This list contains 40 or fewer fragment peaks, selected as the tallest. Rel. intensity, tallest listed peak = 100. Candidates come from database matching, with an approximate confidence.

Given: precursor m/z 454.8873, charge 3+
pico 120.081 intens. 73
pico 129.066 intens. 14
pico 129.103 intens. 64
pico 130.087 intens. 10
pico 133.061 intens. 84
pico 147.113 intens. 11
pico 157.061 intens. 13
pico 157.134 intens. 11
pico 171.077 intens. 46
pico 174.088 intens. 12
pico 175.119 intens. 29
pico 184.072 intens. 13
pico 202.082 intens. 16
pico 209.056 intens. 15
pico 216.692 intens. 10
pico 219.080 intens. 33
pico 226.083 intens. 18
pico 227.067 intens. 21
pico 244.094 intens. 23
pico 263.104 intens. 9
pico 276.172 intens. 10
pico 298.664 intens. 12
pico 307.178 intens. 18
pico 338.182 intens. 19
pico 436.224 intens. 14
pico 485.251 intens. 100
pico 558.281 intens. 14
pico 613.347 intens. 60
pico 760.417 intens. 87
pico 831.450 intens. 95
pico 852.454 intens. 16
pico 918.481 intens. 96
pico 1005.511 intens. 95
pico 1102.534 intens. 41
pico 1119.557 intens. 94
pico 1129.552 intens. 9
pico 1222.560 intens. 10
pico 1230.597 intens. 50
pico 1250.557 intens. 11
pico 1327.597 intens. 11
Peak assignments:
- y1, 175.119
- y2, 338.182
- y3, 485.251
- y4, 613.347
- y4²⁺, 307.178
- y5, 760.417
- y6, 831.450
- y7, 918.481
- y8, 1005.511
- y9, 1119.557
- b2, 244.094
- y4-NH3²⁺, 298.664
- y9-NH3, 1102.534
- y10-NH3, 1230.597
- b2-H2O, 226.083
- b2-NH3, 227.067
- int NS-CO, 174.088
- int NS-H2O, 184.072
- int NS, 202.082
- int FK, 276.172
- immonium F, 120.081
Candidate sequences:
- DQNSSAFKFYR [99%]
Modifications: none
Monoisotopic mass: 1361.6364 Da
Error: +2.7 ppm
Explained intensity: 71%
Bond coverage: 9 of 10
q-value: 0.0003
Protein's organism: Homo sapiens

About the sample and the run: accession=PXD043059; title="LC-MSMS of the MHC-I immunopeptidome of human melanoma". Organism: Homo sapiens. Recorded for this sample: extract: MHC class I immunoprecipitated peptides. Note that the peptides were measured with no protease digestion. Analysis was carried out on orbitrap.